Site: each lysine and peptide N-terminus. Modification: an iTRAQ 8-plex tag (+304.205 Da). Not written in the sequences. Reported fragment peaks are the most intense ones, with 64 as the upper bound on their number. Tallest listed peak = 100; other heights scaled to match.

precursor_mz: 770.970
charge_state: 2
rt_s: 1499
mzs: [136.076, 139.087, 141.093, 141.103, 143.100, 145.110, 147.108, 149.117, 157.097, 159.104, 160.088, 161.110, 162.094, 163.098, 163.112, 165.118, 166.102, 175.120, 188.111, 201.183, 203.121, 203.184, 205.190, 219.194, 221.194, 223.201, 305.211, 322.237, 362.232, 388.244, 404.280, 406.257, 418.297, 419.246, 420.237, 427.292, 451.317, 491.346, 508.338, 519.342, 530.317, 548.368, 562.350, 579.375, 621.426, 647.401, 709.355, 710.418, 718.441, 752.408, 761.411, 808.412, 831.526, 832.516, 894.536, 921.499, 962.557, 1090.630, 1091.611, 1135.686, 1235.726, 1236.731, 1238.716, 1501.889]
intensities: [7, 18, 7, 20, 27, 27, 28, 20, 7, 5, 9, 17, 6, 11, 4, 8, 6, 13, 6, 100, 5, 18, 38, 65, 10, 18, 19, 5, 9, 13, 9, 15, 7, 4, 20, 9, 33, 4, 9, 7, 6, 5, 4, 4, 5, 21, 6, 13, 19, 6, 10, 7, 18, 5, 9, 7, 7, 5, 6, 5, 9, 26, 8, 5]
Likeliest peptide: TLQAIMQK
Probability: 0.99
Modifications: only the fixed ones; Formula: C54[13C]14H121N17[15N]2O18S; Theoretical neutral mass: 1539.9268 Da; Share of listed intensity explained: 21%; Bond coverage: 7 of 7; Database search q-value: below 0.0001; Protein's organism: Acanthochromis polyacanthus
Interpreted peaks:
- 305.211: tag ion
- 406.257: b1
- 451.317: y1
- 491.346: a2
- 519.342: b2
- 562.350: y2-NH3
- 579.375: y2
- 647.401: b3
- 710.418: y3
- 718.441: b4
- 831.526: b5
- 894.536: y5
- 962.557: b6
- 1090.630: b7
- 1135.686: y7

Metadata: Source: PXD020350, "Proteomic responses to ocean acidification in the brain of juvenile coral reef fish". The sample originates from Acanthochromis polyacanthus. Proteins were cut into peptides with trypsin. The data come from Q Exactive HF.